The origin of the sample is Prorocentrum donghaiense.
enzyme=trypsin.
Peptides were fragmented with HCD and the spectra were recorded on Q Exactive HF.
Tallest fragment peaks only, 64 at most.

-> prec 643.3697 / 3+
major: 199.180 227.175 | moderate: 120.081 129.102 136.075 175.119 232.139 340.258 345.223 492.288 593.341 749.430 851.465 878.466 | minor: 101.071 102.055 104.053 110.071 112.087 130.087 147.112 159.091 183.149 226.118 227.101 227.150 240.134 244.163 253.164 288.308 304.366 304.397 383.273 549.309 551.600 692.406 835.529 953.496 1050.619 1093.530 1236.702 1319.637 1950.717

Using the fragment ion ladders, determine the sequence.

The precursor has m/z 643.3697 and charge 3+, which gives a neutral mass of 1927.087 Da.

y ladder as read from the C-terminus, with water plus a proton (19.018) as the base:
y1 175.119: +156.101 = R
y2 232.139: +57.020 = G
y3 345.223: +113.084 = L/I
y4 492.288: +147.065 = F
y5 593.341: +101.053 = T
y6 692.406: +99.065 = V
y7 749.430: +57.024 = G
y8 878.466: +129.036 = E
y ion 1319.637: +441.171 = an unresolved gap
From the final y ion to the full peptide (MH+): 608.46 = an unresolved gap

The b series is read from the N-terminus and starts from a proton (1.007):
b2 227.175: +226.168 = perhaps L/I + L/I
b3 340.258: +113.083 = L/I
b ion 835.529: +495.271 = an unresolved gap
b ion 1050.619: +215.090 = tentatively N + T, or Q + S, order unknown
b ion 1236.702: +186.083 = tentatively W, or A + D, or E + G, or S + V, order unknown

Across the two ladders, b 340.258 to the complement of y 1319.637: 269.21 = an unresolved gap
Across the two ladders, b 835.529 to the complement of y 1319.637: 226.06 = an unresolved gap

Partial sequence: [226.168]L[269.21][226.06][215.090]EGVTFLGR. Each L may be isoleucine.

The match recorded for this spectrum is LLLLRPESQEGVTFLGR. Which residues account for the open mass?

LL weighs 226.168, for the gap of 226.168.
LR weighs 269.185, for the gap of 269.21.
PE weighs 226.095, for the gap of 226.06.
SQ weighs 215.091, for the gap of 215.090.
Whole peptide: calculated 1927.089 Da, measured 1927.087.

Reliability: almost certain, 99%
Assigned peaks: 199.180 -> a2; 227.175 -> b2; 593.341 -> y5; 749.430 -> y7; 120.081 -> immonium F; 175.119 -> y1; 851.465 -> y15 2+; 492.288 -> y4; 345.223 -> y3; 878.466 -> y8; 232.139 -> y2; 340.258 -> b3; 383.273 -> LLR internal; 1319.637 -> y12; 112.087 -> immonium R-NH3; 692.406 -> y6; 102.055 -> immonium E; 227.101 -> PE internal; 835.529 -> b7; 1050.619 -> b9; 1236.702 -> b11; 101.071 -> immonium Q